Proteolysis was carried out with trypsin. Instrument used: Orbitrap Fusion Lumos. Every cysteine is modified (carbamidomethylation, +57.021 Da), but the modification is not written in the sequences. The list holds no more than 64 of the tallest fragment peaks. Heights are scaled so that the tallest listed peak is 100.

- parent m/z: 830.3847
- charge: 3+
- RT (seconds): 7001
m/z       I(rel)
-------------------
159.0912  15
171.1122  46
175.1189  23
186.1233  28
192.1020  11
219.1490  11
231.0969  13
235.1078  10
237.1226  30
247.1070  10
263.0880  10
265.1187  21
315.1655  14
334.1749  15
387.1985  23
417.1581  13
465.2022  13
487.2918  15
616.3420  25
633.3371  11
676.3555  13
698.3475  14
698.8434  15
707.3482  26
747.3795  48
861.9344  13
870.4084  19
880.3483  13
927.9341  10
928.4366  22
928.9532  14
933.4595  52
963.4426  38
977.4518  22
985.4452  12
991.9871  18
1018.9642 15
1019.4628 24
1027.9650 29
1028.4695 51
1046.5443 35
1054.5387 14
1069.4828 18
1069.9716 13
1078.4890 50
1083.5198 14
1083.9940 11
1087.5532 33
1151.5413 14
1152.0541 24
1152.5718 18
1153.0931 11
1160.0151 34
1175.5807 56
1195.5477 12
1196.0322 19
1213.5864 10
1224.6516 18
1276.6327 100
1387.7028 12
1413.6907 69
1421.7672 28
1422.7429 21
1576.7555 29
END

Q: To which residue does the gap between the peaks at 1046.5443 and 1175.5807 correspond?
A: The interval measures 129.0364 and matches glutamate (E), residue mass 129.0426.

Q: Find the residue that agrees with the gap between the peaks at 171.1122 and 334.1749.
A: gap=163.0627; residue=tyrosine (Y); residue mass=163.0633

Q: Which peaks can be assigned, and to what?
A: 175.1189 = y1, 616.3420 = y5, 747.3795 = y6, 933.4595 = y7, 1046.5443 = y8, 1175.5807 = y9, 1276.6327 = y10, 1413.6907 = y11, 707.3482 = y11++, 1576.7555 = y12, 870.4084 = y13++, 927.9341 = y14++, 963.4426 = y15++, 1027.9650 = y16++, 1078.4890 = y17++, 1160.0151 = y18++, 1195.5477 = y19++, 171.1122 = b2, 334.1749 = b3, 698.3475 = y11-H2O++, 1018.9642 = y16-H2O++, 1069.4828 = y17-H2O++, 1069.9716 = y17-NH3++, 231.0969 = TE internal, 235.1078 = AY internal, 237.1226 = YT-CO internal, 247.1070 = YT-H2O internal, 265.1187 = YT internal, 417.1581 = TEAD internal, 159.0912 = imm. W, 698.8434 = y11-H2O++ isotope, 928.4366 = y14++ isotope, 1019.4628 = y16-H2O++ isotope, 1028.4695 = y16++ isotope

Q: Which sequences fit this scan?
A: VAYTEADYYHTELWMEQALR [secure, 99%]
Probably co-isolated: YCGKPYTYAYGLGLNHFVPDR/3 at m/z 831.06, with 387.1985 = y3, 633.3371 = y5, 1054.5387 = y9, 1224.6516 = y11, 1387.7028 = y12